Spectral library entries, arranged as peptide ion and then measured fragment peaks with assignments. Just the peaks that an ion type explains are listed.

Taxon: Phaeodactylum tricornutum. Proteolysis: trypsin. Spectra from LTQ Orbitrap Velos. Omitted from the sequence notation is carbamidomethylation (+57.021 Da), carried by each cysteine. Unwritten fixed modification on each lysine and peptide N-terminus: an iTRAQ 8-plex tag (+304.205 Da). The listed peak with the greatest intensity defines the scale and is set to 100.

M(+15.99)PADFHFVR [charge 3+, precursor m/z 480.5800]
110.071,8 imm(H)
175.119,6 y1
274.188,3 y2
279.661,15 y4^2
284.124,10 int. PAD
353.195,26 y5^2
410.710,5 y6^2
421.255,21 y3
452.246,49 b1
459.252,100 precursor-64^3
474.578,9 precursor-18^3
494.753,30 y8^2
510.247,3 b6^2
558.314,15 y4
671.364,9 b4-64
705.382,11 y5
735.361,13 b4
820.409,31 y6
882.425,7 b5
891.447,6 y7
988.499,27 y8
Certainty: 90%

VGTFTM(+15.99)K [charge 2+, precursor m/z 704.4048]
305.210,54 tag ion
404.278,100 b1
451.315,39 y1
461.300,27 b2
534.352,32 a3
562.347,23 b3
635.401,17 y3-64
672.411,19 precursor-64^2
681.421,14 a4
709.416,18 b4
782.471,14 a5
810.462,16 b5
940.537,31 y6-64
Certainty: 99%

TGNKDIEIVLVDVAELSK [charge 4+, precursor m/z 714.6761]
102.055,5 imm(E)
201.087,10 int. AE
305.211,4 tag ion
328.186,10 int. LVD
427.255,4 int. VLVD
451.315,46 y1
538.347,97 y2
562.825,7 b5^2
619.371,6 b6^2
651.430,35 y3
683.889,32 b7^2
740.431,48 b8^2
762.460,4 y4-18
780.474,28 y4
789.965,77 b9^2
846.507,54 b10^2
851.508,29 y5
896.041,19 b11^2
953.555,100 b12^2
1003.090,11 b13^2
1038.605,10 b14^2
1039.108,15 b14^2 M+1
1065.604,6 y7
1103.130,19 b15^2
Certainty: 99%

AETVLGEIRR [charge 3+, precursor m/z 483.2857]
175.119,96 y1
222.656,39 y3^2
372.229,28 y6^2
376.245,42 b1
472.287,21 y8^2
477.286,22 precursor-18^3
505.285,59 b2
588.323,35 b3-18
606.337,100 b3
613.339,72 y5-17
630.368,54 y5
637.373,26 b9^2
705.406,51 b4
726.425,50 y6-17
743.453,32 y6
Certainty: 99%